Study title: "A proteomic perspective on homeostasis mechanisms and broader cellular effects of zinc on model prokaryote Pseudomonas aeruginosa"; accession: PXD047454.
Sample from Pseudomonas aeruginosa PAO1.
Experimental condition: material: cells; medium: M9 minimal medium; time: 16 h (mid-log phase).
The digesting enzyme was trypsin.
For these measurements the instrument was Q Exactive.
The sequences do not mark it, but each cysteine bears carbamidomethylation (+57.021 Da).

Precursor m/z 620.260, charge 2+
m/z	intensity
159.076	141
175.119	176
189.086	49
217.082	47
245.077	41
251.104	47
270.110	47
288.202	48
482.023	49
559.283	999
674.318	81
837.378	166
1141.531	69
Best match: ASEDYDPATDR
Confidence: very strong, 99%
Modified residues: none | Calculated mass: 1238.5051 Da | Matched intensity: 85% | Cleavages seen: 4 of 10 | From protein: Na(+)/H(+) antiporter NhaB (nhaB, Q9I2S5) | Neutral mass: 1238.505 Da | Order not fixed by the main ion series: A1-S2, E3-D4, Y5-D6, P7-D10
Assigned peaks: 175.12: y1, 559.28: y5, 837.38: y7, 159.08: b2, 270.11: b3-H2O, 189.09: int. SE-CO, 217.08: int. SE, 245.08: int. ED